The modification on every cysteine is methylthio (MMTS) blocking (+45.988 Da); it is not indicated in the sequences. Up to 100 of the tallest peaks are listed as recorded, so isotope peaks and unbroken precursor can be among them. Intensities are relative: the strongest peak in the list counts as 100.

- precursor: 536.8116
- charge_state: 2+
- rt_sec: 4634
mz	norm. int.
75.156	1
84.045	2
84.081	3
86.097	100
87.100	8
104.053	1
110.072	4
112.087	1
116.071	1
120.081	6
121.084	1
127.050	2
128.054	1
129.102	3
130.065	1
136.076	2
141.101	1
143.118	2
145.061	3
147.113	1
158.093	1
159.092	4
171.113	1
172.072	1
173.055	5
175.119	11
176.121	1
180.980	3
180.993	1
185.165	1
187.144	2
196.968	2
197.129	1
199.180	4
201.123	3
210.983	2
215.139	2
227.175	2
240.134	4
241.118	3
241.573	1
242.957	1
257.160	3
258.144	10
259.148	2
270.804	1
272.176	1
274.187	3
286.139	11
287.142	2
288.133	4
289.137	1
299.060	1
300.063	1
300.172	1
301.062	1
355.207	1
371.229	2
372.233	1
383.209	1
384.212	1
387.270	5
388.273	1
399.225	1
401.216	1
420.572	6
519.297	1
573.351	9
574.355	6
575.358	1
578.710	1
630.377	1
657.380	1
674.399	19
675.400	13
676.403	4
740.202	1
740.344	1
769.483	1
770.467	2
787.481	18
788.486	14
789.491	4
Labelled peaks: y1 at 175.119, y2 at 274.187, y3 at 387.270, y4 at 573.351, y5 at 674.399, y6 at 787.481, b2 at 173.055, b3 at 286.139, b4 at 399.225, y1-NH3 at 158.093, y2-NH3 at 257.160, a2 at 145.061, a3 at 258.144, a4 at 371.229, int GI-CO at 143.118, int GI at 171.113, int LT-CO at 187.144, int LT-H2O at 197.129, int IL-CO at 199.180, int LT at 215.139, int IL at 227.175, int WI-CO at 272.176, int TW at 288.133, int WI at 300.172, int LTW-H2O at 383.209, int LTW at 401.216, Imm-L/I at 86.097, Imm-R-NH3 at 112.087, Imm-W at 159.092, Imm-L/I isotope at 87.100, y1 isotope at 176.121, a3 isotope at 259.148, b3 isotope at 287.142, int TW isotope at 289.137, a4 isotope at 372.233, y3 isotope at 388.273, y4 isotope at 574.355, y4 2nd isotope at 575.358, y5 isotope at 675.400, y5 2nd isotope at 676.403, y6 isotope at 788.486, y6 2nd isotope at 789.491
Proposed sequence: N(+0.98)GILTWIVR (0.98)
Mods: deamidation on N1
Theoretical neutral mass: 1071.6077 Da
Mass error: +0.9 ppm
Bond coverage: 7 of 8
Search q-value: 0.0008
Observed mass: 1071.609 Da
Order not fixed by the main ion series: N1-G2

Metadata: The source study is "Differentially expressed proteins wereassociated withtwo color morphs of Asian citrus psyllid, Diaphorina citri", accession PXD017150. The material is from Diaphorina citri. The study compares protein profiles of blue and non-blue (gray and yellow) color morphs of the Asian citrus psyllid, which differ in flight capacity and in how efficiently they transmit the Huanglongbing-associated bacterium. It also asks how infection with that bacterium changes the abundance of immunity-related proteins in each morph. Cleaved with trypsin. Spectrometer: Q Exactive.